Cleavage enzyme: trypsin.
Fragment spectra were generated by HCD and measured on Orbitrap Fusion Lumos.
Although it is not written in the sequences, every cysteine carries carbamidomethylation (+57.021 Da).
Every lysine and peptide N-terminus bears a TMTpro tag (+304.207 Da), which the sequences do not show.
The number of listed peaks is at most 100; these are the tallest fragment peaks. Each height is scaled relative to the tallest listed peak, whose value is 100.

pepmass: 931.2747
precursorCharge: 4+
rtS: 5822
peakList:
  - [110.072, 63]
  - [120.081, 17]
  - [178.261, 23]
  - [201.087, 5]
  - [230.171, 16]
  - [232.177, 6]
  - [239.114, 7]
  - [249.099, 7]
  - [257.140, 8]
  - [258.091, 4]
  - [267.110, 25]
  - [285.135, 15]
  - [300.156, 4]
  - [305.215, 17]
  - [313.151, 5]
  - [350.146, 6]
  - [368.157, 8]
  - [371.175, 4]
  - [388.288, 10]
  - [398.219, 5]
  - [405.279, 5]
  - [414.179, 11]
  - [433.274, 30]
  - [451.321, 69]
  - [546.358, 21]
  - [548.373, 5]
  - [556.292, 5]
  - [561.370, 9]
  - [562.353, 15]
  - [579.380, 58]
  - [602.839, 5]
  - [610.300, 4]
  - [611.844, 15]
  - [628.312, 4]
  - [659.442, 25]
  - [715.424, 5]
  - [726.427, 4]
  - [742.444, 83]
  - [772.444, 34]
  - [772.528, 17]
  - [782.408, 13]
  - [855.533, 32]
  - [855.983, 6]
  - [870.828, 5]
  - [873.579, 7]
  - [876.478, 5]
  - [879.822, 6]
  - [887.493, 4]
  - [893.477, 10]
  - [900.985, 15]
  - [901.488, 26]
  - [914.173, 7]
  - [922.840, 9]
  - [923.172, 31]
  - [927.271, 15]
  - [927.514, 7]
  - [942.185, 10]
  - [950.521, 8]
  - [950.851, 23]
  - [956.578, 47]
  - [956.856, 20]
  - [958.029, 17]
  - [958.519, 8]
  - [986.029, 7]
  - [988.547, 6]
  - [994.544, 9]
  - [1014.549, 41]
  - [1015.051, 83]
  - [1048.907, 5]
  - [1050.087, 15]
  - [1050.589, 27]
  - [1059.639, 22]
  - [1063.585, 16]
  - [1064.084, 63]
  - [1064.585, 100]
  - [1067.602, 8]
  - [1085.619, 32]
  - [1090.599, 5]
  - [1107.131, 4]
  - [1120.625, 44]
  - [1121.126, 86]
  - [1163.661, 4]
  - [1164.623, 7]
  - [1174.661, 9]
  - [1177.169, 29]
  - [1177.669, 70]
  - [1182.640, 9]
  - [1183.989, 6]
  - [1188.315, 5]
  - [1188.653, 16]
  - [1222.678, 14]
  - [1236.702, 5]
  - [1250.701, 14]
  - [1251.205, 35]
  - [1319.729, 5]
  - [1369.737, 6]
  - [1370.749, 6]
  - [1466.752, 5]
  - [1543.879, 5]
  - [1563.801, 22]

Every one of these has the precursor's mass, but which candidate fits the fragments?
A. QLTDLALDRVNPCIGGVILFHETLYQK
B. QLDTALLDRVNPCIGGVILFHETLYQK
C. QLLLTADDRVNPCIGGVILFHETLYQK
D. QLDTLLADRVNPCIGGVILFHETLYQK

(C)
The b and y ions that match come to 25 for A, 25 for B, 28 for C and 25 for D.

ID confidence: confident
What each peak is: 451.321: y(1), 579.380: y(2), 742.444: y(3), 855.533: y(4), 956.578: y(5), 1085.619: y(6), 1222.678: y(7), 611.844: y(7)++, 1369.737: y(8), 433.274: b(1), 546.358: b(2), 659.442: b(3), 772.528: b(4), 873.579: b(5), 1059.639: b(7), 1174.661: b(8), 715.424: b(10)++, 1543.879: b(11), 772.444: b(11)++, 900.985: b(13)++, 986.029: b(15)++, 1014.549: b(16)++, 1064.084: b(17)++, 1120.625: b(18)++, 1177.169: b(19)++, 1250.701: b(20)++, 879.822: b(21)+++, 922.840: b(22)+++, 561.370: y(2)-H2O, 562.353: y(2)-NH3, 1067.602: y(6)-H2O, 602.839: y(7)-H2O++, 405.279: a(1), 239.114: internal HE-CO, 249.099: internal HE-H2O, 257.140: internal FH-CO, 258.091: internal PC, 267.110: internal HE, 285.135: internal FH, 350.146: internal HET-H2O, 368.157: internal HET, 371.175: internal PCI, 398.219: internal LFH, 414.179: internal FHE, 110.072: imm. H, 120.081: imm. F, 305.215: cleaved tag, 901.488: b(13)++ M+1, 1015.051: b(16)++ M+1, 1064.585: b(17)++ M+1, 1121.126: b(18)++ M+1, 1177.669: b(19)++ M+1, 1251.205: b(20)++ M+1, 1370.749: y(8) M+1